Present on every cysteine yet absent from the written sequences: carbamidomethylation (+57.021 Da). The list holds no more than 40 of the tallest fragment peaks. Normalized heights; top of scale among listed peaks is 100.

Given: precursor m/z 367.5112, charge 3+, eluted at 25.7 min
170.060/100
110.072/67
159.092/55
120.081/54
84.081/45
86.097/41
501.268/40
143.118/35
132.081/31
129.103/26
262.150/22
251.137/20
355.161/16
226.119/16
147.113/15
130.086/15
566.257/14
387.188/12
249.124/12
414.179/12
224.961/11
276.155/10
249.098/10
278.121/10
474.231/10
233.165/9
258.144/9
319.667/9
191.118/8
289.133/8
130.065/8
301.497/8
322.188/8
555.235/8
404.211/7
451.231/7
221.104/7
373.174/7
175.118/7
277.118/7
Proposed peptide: WFEHPQEK
Posterior probability: 99%
Monoisotopic mass: 1099.5087 Da
Precursor error: +2.8 ppm
Share of listed intensity explained: 51%
Cleavages seen: 5 of 7
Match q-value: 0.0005
Fragment ions:
* 147.113 = y1 +K
* 276.155 = y2 +E
* 404.211 = y3 +Q
* 501.268 = y4 +P
* 251.137 = y4++
* 319.667 = y5++ +H
* 129.103 = y1-H2O
* 130.086 = y1-NH3
* 258.144 = y2-H2O
* 387.188 = y3-NH3
* 355.161 = internal PQE
* 414.179 = internal FEH
* 84.081 = imm K-NH3
* 110.072 = imm H
* 120.081 = imm F
* 159.092 = imm W

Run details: This sample is of Streptomyces peucetius subsp. caesius origin. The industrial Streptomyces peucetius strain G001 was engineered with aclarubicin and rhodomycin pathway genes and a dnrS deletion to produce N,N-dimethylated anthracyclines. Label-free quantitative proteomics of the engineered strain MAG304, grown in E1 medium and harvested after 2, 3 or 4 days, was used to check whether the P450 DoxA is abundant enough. The enzyme used for digestion was trypsin. Fragmentation: HCD; instrument: Q Exactive HF.